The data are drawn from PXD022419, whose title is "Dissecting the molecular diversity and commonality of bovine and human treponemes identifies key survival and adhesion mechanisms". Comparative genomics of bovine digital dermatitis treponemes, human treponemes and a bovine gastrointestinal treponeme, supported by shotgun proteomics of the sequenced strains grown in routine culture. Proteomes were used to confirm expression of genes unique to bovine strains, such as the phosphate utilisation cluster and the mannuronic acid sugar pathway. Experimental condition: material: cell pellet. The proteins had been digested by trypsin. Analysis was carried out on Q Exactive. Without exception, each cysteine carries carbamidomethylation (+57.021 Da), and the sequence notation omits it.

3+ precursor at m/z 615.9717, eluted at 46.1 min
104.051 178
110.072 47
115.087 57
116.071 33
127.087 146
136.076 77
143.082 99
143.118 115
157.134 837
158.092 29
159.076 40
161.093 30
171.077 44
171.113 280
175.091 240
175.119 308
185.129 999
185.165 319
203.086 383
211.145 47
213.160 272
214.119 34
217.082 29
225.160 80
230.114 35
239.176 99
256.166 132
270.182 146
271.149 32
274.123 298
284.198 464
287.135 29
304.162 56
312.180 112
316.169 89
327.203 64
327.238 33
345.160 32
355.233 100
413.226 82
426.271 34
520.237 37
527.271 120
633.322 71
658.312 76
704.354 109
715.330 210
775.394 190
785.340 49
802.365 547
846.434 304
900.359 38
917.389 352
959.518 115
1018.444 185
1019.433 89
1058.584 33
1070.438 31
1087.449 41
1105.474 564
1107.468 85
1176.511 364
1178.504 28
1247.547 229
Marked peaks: 175.119 y1, 312.180 y2, 413.226 y3, 527.271 y4, 658.312 y5, 715.330 y6, 802.365 y7, 917.389 y8, 1018.444 y9, 1105.474 y10, 1176.511 y11, 1247.547 y12, 185.129 b2, 284.198 b3, 158.092 y1-NH3, 785.340 y7-NH3, 900.359 y8-NH3, 157.134 a2, 115.087 int. AA-CO, 143.082 int. AA, 159.076 int. AS, 175.091 int. AM-CO, 185.165 int. LV-CO, 203.086 int. AM, 213.160 int. LV, 217.082 int. TD, 230.114 int. AAS, 274.123 int. AMA, 316.169 int. LAM, 345.160 int. AMAA, 104.051 imm. M, 110.072 imm. H
Top candidate: ALVLAMAASTDSGMNTHR (0.99)
Mods: none | Backbone bonds with an ion: 14 of 17 | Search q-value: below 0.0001 | Source protein: Uridine phosphorylase (deoD, A0A0B7GV64) | Position in protein: 102-119 | Observed mass: 1844.893 Da | Order not shown by the fragments: A1-L2, L4-M6
Looks chimeric with: VAVIAAAISEER (2+), giving 171.113 b2, 270.182 b3, 304.162 y2, 520.237 y4, 633.322 y5, 775.394 y7, 846.434 y8, 959.518 y9, 1058.584 y10